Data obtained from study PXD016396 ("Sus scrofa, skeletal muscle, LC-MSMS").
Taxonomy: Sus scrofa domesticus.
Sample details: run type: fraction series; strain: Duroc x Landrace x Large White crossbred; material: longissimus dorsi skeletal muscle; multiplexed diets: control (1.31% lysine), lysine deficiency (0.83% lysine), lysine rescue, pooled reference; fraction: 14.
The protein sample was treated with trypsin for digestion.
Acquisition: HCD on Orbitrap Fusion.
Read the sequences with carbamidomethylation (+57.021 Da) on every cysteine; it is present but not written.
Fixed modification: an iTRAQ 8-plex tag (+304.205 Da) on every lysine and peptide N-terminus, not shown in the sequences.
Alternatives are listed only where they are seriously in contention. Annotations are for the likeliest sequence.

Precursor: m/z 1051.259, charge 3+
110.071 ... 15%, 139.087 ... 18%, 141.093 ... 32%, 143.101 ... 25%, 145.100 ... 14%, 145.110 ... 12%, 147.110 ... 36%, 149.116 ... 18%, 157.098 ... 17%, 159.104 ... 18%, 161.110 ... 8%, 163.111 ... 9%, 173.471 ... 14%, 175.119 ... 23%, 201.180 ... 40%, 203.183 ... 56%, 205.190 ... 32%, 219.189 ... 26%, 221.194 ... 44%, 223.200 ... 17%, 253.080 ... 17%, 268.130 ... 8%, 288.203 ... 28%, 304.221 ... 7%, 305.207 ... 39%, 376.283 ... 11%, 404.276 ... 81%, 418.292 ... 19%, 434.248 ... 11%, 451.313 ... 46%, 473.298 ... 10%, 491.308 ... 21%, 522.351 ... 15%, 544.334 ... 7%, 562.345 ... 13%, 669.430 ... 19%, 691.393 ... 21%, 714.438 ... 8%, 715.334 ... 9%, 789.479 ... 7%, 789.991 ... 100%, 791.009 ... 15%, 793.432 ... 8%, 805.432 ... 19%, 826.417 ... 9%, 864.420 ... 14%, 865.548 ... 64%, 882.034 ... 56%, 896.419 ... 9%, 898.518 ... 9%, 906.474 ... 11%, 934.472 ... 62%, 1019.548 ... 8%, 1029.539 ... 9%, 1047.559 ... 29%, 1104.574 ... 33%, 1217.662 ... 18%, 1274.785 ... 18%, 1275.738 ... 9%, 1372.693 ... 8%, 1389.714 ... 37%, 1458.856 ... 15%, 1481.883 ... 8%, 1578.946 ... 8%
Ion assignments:
m/z 451.313: y_1 +K
m/z 522.351: y_2 +A
m/z 669.430: y_3 +F
m/z 865.548: y_5 +PV
m/z 1578.946: y_9
m/z 789.991: y_9^2
m/z 882.034: y_11^2 +PS
m/z 404.276: b_1 +V
m/z 491.308: b_2 +S
m/z 562.345: b_3 +A
m/z 691.393: b_4 +E
m/z 805.432: b_5 +N
m/z 934.472: b_6 +E
m/z 1047.559: b_7 +I
m/z 1104.574: b_8 +G
m/z 1217.662: b_9 +I
m/z 1389.714: b_11 +GD
m/z 473.298: b_2-18
m/z 544.334: b_3-18
m/z 1029.539: b_7-18
m/z 1372.693: b_11-17
m/z 376.283: a_1
m/z 906.474: a_6
m/z 714.438: internal PPSK
First choice: VSAENEIGIGDPSPPSKPVFAK
How sure: high
PTMs: only the fixed ones
Backbone bonds with an ion: 15 of 21
Observed mass: 3150.755 Da
Order taken from the database: G10-D11, P12-S13, P14-K17, P18-V19